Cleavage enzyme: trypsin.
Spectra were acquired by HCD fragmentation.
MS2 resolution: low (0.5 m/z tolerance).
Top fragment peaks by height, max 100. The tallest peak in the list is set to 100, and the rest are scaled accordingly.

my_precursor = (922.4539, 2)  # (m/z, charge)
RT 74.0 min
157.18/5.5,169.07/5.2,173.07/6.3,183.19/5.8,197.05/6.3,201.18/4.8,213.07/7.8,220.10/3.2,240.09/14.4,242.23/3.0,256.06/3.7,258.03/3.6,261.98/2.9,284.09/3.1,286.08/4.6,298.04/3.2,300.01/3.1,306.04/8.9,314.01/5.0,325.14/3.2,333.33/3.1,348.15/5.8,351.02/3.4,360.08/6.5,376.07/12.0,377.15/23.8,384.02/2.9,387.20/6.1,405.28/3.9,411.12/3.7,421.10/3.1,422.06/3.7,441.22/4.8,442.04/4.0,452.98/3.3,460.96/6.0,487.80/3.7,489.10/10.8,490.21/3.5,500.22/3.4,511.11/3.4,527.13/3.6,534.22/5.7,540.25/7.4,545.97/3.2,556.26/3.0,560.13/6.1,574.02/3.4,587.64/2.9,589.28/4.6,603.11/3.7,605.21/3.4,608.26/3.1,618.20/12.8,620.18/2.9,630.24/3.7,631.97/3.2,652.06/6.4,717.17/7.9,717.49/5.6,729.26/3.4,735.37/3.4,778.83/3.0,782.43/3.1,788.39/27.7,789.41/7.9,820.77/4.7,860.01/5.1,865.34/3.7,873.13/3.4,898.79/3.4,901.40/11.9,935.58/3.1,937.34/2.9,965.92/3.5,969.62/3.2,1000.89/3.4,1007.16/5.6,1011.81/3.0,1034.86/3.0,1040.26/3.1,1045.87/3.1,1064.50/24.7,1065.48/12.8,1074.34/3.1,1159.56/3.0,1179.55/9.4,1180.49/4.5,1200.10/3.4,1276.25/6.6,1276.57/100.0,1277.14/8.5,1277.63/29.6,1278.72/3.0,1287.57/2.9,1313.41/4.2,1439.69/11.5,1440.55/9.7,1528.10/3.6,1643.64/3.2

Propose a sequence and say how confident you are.
* VTGFYPDYIAVEWQR, 99%

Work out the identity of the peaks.
489.10 -> y3, 618.20 -> y4, 788.39 -> y6, 901.40 -> y7, 1064.50 -> y8, 1179.55 -> y9, 1276.57 -> y10, 1439.69 -> y11, 1643.64 -> y13, 201.18 -> b2, 258.03 -> b3, 405.28 -> b4, 286.08 -> y2-17, 183.19 -> b2-18, 240.09 -> b3-18, 387.20 -> b4-18, 173.07 -> a2, 377.15 -> a4, 540.25 -> a5, 490.21 -> y3 M+1, 789.41 -> y6 M+1, 1065.48 -> y8 M+1, 1180.49 -> y9 M+1, 1440.55 -> y11 M+1

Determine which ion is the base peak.
The ion y10 accounts for m/z 1276.57: the last 10 residues (PDYIAVEWQR), charge 1+.